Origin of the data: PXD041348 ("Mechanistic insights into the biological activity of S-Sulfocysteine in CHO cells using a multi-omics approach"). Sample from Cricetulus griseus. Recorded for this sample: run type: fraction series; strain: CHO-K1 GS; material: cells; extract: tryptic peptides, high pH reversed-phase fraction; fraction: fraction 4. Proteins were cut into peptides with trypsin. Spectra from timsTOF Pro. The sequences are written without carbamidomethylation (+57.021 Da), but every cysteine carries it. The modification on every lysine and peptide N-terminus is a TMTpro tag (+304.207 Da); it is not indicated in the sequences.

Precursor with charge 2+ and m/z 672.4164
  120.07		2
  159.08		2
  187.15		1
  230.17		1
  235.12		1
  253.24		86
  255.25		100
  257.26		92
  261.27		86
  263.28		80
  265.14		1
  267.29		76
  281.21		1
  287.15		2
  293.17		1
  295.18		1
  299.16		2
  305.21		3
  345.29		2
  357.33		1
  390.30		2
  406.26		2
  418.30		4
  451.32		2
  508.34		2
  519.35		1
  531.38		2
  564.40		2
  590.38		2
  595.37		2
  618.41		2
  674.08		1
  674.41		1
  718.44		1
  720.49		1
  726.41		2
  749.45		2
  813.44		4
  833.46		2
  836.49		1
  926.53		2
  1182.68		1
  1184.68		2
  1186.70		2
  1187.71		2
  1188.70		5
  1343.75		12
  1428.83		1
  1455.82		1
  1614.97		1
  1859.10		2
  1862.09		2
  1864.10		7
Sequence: LLSMSGK
Probability: 90%
Precursor mass error: +3.2 ppm
Explained intensity: 5%
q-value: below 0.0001
Marked peaks: 451.32 -> y1+ | 508.34 -> y2+ | 595.37 -> y3+ | 726.41 -> y4+ | 813.44 -> y5+ | 926.53 -> y6+ | 418.30 -> b1+ | 531.38 -> b2+ | 618.41 -> b3+ | 749.45 -> b4+ | 836.49 -> b5+ | 390.30 -> a1+ | 305.21 -> whole tag